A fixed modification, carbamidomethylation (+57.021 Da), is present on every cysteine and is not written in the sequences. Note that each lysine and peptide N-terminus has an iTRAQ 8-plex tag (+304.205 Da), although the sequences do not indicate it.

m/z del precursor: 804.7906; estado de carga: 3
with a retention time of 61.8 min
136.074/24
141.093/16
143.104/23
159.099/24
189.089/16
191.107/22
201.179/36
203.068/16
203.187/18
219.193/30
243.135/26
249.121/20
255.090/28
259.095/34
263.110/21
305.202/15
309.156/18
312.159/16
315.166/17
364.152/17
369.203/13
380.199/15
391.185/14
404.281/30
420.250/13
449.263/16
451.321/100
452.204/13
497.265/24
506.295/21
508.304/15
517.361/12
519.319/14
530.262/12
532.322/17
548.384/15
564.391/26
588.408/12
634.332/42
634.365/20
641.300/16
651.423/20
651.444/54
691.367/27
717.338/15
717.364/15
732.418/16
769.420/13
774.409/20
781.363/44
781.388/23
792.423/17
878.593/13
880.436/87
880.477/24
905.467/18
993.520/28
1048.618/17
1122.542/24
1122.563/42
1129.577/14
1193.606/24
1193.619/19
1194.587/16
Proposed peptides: {"DVDM[Oxidation]VIEAVIENISLK": "confident, 99%"}
Modifications: oxidation on M4; Theoretical neutral mass: 2411.3443 Da; Precursor mass error: +2.4 ppm; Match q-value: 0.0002
Matched peaks: 315.166 = NIS internal, 451.321 = y1, 564.391 = y2, 634.332 = b3, 651.444 = y3, 781.363 = b4, 880.436 = b5, 993.520 = b6, 1122.563 = b7, 1193.606 = b8

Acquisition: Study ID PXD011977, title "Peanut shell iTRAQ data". Species: Arachis hypogaea. Conditions of this sample: run type: fraction series; material: shell; extract: high-pH reversed-phase peptide fraction; itraq channels: mixed treatment conditions. The peptides result from digestion with trypsin. Spectra from TripleTOF 5600.